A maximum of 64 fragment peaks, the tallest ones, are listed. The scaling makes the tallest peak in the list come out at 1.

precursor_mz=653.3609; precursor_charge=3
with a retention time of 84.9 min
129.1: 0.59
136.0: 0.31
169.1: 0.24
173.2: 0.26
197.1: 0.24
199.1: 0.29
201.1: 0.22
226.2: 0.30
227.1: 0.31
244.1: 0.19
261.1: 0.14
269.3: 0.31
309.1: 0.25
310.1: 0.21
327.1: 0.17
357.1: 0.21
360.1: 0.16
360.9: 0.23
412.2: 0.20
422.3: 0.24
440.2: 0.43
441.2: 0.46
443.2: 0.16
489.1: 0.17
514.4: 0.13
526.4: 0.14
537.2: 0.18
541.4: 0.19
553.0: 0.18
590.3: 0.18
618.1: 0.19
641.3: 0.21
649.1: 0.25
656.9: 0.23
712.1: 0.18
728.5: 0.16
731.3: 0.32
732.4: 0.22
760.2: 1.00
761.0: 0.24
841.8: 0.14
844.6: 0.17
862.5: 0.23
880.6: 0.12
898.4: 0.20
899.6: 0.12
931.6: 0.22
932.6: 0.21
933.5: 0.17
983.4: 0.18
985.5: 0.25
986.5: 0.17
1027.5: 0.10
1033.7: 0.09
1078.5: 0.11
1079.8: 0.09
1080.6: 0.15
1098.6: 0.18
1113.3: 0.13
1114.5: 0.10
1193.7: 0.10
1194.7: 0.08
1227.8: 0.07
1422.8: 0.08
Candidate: PGATLPPMDFSILETKLK (prob. 0.99)
Formula: C90H148N20O26S
Monoisotopic mass: 1957.0594 Da
Intensity explained: 43%
Bond coverage: 11 of 17
Source protein: Pyruvate carboxylase (LOC108715122, A0A1L8GCZ4)
Position in protein: 978-995
Organism: Xenopus laevis
Neutral mass: 1957.061 Da
What each peak is:
y1-H2O: 129.1
b3: 226.2
b6^2: 269.3
b4-H2O: 309.1
b4: 327.1
a5: 412.2
b5-H2O: 422.3
b5: 440.2
b9^2: 441.2
y4: 489.1
b10^2: 514.4
b6: 537.2
y5: 618.1
y6: 731.3
y13^2: 760.2
y7: 844.6
b9: 880.6
y8: 931.6
b10: 1027.5
y9: 1078.5
y10: 1193.7
y10+i: 1194.7
b12: 1227.8

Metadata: Sampled organism(s): Xenopus laevis. Conditions of this sample: material: egg extract; extract: biotinylated H3.3 N-terminal tail peptide pull-down, streptavidin beads. Digestion enzyme: trypsin. Instrument = Orbitrap Fusion; fragmentation = HCD. Fragment tolerance: 0.5 m/z.